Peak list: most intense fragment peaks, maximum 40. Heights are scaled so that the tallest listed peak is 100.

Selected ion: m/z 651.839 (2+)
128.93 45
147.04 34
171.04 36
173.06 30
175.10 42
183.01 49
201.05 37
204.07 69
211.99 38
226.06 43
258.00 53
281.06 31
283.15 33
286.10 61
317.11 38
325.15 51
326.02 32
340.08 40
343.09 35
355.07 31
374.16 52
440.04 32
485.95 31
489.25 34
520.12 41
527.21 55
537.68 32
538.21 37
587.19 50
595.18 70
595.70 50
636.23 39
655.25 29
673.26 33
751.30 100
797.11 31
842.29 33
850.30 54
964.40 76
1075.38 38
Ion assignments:
147.04	y1+
183.01	a2+
204.07	y2+
317.11	y3+
374.16	y4+
489.25	y5+
595.18	y11++
636.23	y6+
751.30	y7+
850.30	y8+
964.40	y9+
Candidate sequences:
1) LPQNVDFDGLGK	very strong
Mods: none; Calculated monoisotopic mass: 1301.6616 Da; Backbone bonds with an ion: 10 of 11; Residues whose order the peaks leave open: P2-Q3

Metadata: The sample is from Trichodesmium erythraeum IMS101. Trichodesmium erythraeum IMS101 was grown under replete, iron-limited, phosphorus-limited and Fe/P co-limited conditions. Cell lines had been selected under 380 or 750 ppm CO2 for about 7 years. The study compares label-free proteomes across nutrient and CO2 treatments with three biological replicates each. Proteins extracted, embedded in polyacrylamide tube gel, reduced, alkylated, trypsin digested, peptides extracted; label-free LC-MS/MS on Orbitrap Fusion. Conditions of this sample: strain: IMS101. The sample was digested using trypsin. The instrument was Orbitrap Fusion. Fragments were measured at unit resolution, so match them within 0.5 m/z.